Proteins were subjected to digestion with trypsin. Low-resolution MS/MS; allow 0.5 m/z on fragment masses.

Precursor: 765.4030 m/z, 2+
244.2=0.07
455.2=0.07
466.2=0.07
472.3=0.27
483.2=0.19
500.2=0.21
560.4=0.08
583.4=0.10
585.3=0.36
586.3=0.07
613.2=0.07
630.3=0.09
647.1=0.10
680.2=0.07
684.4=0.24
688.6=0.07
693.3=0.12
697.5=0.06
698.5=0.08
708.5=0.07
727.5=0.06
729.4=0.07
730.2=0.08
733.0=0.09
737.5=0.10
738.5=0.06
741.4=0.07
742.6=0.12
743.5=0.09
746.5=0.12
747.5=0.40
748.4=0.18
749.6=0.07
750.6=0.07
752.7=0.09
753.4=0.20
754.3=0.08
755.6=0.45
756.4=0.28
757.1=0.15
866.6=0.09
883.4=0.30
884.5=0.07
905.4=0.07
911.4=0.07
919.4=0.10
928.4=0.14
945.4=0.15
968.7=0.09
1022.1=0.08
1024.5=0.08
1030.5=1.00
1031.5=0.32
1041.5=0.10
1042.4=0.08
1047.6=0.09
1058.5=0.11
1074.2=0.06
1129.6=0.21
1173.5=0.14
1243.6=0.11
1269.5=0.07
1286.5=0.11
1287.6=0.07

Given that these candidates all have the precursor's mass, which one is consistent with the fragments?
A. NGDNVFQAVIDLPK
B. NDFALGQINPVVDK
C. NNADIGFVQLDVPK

Option A, NGDNVFQAVIDLPK. Number of matched b and y ions: 17 for A, 2 for B and 5 for C.

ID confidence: firm
Ion assignments:
- 1030.5: y9
- 585.3: y5
- 1031.5: y9 isotope
- 883.4: y8
- 472.3: y4
- 684.4: y6
- 1129.6: y10
- 500.2: b5
- 483.2: b5-NH3
- 945.4: b9
- 928.4: b9-NH3
- 1173.5: b11
- 1286.5: b12
- 1058.5: b10
- 1243.6: y11
- 647.1: b6
- 737.5: y7-H2O
- 1041.5: b10-NH3
- 630.3: b6-NH3
- 1042.4: b10-NH3 isotope
- 586.3: y5 isotope
- 455.2: y4-NH3
- 884.5: y8 isotope
- 244.2: y2
- 1269.5: b12-NH3
- 1287.6: b12 isotope
- 708.5: y13 2+